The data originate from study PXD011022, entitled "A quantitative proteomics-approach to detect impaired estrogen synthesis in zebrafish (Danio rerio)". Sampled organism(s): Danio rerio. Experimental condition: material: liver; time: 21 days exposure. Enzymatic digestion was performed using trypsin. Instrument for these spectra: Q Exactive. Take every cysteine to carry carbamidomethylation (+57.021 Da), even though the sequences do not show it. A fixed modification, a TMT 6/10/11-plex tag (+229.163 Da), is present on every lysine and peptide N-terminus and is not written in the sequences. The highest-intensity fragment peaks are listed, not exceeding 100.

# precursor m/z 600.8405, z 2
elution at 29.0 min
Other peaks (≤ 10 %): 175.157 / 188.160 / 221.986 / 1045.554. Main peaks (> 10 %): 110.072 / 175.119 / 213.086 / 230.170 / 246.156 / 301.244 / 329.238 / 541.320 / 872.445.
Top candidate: VPDVISDAR
Chance of being right: 99%
Mods: only the fixed ones
Formula: C49[13C]4H90N13[15N]O17
Precursor mass error: -4.0 ppm
Matched intensity: 88%
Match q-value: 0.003
Peaks accounted for: [(175.119, "y1"), (246.156, "y2"), (872.445, "y8"), (329.238, "b1"), (541.320, "b3"), (301.244, "a1"), (213.086, "int. PD"), (230.170, "intact tag")]